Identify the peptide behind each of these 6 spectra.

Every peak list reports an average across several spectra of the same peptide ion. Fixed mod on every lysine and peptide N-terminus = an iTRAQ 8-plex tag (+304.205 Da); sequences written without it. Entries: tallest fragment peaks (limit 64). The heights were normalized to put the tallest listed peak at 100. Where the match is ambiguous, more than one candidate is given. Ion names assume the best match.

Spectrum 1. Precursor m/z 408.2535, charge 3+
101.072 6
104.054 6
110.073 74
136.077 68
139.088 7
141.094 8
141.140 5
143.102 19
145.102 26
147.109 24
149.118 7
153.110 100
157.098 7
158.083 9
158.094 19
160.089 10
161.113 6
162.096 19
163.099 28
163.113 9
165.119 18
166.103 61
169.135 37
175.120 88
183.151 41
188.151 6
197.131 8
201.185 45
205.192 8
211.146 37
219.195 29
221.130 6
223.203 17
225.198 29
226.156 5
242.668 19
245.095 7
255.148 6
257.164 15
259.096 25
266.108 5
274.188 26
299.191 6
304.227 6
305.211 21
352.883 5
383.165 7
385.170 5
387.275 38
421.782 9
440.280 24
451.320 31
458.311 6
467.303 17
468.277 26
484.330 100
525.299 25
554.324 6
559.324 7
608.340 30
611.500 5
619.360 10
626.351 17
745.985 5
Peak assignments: 175.120 y1 +R, 274.188 y2 +V, 387.275 y3 +L, 484.330 y4 +P, 242.668 y4++, 468.277 b1 +Y, 525.299 b2 +G, 626.351 b3 +T, 158.094 y1-NH3, 257.164 y2-NH3, 467.303 y4-NH3, 608.340 b3-H2O, 440.280 a1, 136.077 immonium Y, 305.211 whole tag
Suggested sequence: YGTLPLVR
P(correct): 99%
Explained intensity: 38% | Protein match: Glycogen synthase (glgA, P0A6U8) | Taxon: Escherichia coli

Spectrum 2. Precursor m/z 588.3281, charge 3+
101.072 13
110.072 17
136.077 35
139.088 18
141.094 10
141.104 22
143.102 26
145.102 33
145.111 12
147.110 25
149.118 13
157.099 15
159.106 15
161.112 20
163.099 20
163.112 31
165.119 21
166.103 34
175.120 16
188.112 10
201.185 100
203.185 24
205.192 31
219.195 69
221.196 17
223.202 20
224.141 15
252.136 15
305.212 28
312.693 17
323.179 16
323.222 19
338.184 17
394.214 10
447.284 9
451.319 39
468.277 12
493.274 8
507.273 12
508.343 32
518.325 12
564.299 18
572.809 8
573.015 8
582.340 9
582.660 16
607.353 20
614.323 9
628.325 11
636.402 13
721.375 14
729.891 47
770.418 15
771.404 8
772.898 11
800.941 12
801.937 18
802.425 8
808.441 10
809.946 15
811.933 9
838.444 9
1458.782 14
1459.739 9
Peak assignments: 451.319 y1 +K, 508.343 y2 +G, 636.402 y3 +Q, 468.277 b1 +Y, 312.693 b2++ +R, 507.273 b5++ +YPE, 564.299 b6++ +N, 628.325 b7++ +Q, 607.353 b2-NH3, 770.418 b3-NH3, 582.660 precursor-NH3+++, 101.072 immonium Q, 136.077 immonium Y, 305.212 whole tag
Suggested sequence: YRYPENQGK
P(correct): 99%
Explained intensity: 23% | Protein match: Phosphoethanolamine transferase EptC (eptC, P0CB39) | Taxon: Escherichia coli

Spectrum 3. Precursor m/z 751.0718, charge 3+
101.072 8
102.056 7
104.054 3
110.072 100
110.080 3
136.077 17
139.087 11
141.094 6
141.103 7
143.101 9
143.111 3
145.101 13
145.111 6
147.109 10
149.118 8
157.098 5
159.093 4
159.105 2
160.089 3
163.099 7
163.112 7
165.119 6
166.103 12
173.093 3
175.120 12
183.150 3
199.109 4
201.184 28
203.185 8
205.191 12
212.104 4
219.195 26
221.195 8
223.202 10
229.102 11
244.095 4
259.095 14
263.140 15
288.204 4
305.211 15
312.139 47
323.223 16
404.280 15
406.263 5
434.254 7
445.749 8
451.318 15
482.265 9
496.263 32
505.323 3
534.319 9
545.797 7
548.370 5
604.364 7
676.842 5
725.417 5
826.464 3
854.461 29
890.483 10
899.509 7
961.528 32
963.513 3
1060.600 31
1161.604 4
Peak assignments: 263.140 y2 +PF, 899.509 y5 +FGK, 1161.604 y7 +FD, 404.280 b1 +V, 505.323 b2 +T, 725.417 b4 +YG, 854.461 b5 +E, 496.263 b6++ +H, 545.797 b7++ +V, 676.842 b9++ +FD, 826.464 a5, 102.056 immonium E, 110.072 immonium H, 136.077 immonium Y, 305.211 whole tag
Suggested sequence: VTYGEHVFDFGKPF
P(correct): 99%
Explained intensity: 35% | Protein match: Lysine--tRNA ligase, heat inducible (lysU, P0A8N5) | Taxon: Escherichia coli

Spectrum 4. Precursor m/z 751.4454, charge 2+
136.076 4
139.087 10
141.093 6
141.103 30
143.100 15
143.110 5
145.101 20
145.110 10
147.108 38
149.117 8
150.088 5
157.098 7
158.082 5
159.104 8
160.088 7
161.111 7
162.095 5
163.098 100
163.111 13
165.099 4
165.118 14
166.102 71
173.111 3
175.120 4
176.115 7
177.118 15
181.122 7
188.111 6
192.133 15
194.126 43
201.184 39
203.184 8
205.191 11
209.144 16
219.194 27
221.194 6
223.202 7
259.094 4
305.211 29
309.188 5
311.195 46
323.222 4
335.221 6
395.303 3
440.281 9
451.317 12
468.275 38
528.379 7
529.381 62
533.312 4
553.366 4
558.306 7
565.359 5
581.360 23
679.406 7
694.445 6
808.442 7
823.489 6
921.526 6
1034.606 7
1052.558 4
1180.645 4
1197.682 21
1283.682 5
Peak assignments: 451.317 y1 +K, 565.359 y2 +N, 679.406 y3 +N, 808.442 y4 +E, 921.526 y5 +I, 1034.606 y6 +L, 468.275 b1 +Y, 581.360 b2 +L, 694.445 b3 +I, 823.489 b4 +E, 440.281 a1, 553.366 a2, 136.076 immonium Y, 305.211 whole tag
Suggested sequence: YLIENNK
P(correct): 90%
Explained intensity: 17% | Protein match: Formate dehydrogenase, nitrate-inducible, major subunit (fdnG, P24183) | Taxon: Escherichia coli

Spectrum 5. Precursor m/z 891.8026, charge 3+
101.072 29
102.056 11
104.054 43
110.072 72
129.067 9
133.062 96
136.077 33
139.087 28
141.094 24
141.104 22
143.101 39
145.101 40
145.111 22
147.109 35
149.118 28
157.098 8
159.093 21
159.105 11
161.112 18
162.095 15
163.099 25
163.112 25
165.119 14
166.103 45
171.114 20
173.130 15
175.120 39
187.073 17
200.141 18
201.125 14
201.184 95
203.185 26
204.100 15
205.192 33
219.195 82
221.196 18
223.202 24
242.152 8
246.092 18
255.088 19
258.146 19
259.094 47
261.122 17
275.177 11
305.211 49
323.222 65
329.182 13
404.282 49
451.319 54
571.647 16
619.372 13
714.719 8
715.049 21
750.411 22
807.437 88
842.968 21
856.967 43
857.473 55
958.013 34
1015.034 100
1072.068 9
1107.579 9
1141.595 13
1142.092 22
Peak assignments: 133.062 y1 +N, 204.100 y2 +A, 261.122 y3 +G, 404.282 b1 +V, 619.372 b3 +NT, 750.411 b12++, 807.437 b13++ +N, 856.967 b14++ +V, 958.013 b16++ +AM, 1015.034 b17++ +N, 187.073 y2-NH3, 1141.595 b20-H2O++, 1142.092 b20-NH3++, 242.152 internal LGA, 258.146 internal SLG, 329.182 internal NTI, 102.056 immonium E, 104.054 immonium M, 305.211 whole tag, 857.473 b14++ 13C
Suggested sequence: VNTIEERPGGAANVAMNIASLGAN
P(correct): 90%
Explained intensity: 37% | Protein match: Bifunctional protein HldE (hldE, P76658) | Taxon: Escherichia coli

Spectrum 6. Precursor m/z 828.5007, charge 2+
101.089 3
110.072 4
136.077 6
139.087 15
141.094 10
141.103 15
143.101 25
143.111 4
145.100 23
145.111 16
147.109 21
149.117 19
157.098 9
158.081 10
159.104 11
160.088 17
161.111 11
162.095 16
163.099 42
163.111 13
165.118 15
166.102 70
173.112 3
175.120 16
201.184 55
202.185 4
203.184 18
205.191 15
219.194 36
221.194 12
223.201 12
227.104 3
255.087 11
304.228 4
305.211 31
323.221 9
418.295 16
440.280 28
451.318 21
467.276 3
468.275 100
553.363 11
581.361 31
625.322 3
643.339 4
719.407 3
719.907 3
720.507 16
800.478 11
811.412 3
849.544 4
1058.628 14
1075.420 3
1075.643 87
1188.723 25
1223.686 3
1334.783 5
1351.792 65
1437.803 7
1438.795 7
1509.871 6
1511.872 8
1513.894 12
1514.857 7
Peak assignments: 451.318 y1 +K, 720.507 y3 +LR, 849.544 y4 +E, 1075.643 y6 +PE, 1188.723 y7 +I, 468.275 b1 +Y, 581.361 b2 +I, 1058.628 y6-NH3, 440.280 a1, 553.363 a2, 625.322 internal PEELR, 136.077 immonium Y, 305.211 whole tag
Suggested sequence: YIPEELRK
P(correct): 99%
Explained intensity: 34% | Protein match: Fumarate hydratase class I, aerobic (fumA, P0AC33) | Taxon: Escherichia coli

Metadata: Sample from Escherichia coli. Fragmentation used: HCD.